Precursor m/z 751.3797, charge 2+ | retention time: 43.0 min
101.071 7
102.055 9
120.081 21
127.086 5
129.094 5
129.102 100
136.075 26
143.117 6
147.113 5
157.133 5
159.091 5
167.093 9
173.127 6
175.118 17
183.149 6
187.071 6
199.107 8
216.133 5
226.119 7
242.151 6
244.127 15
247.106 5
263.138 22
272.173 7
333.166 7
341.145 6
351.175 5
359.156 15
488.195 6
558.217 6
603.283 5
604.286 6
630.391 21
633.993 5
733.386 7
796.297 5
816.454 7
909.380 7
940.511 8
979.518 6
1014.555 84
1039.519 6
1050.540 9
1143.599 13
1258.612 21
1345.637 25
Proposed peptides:
1. [Carbamidomethyl]-VSDEPTADLLTQR - 0.80
Identified fragments:
- 101.071: immonium Q
- 102.055: immonium E
- 129.102: a1
- 175.118: y1
- 187.071: internal AD
- 199.107: internal PT
- 216.133: a2
- 226.119: b2-18
- 244.127: b2
- 341.145: b3-18
- 359.156: b3
- 488.195: b4
- 630.391: y5
- 816.454: y7
- 1014.555: y9
- 1143.599: y10
- 1258.612: y11
- 1345.637: y12

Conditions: Digest: trypsin. The measurements used Q Exactive as the mass spectrometer and HCD for fragmentation.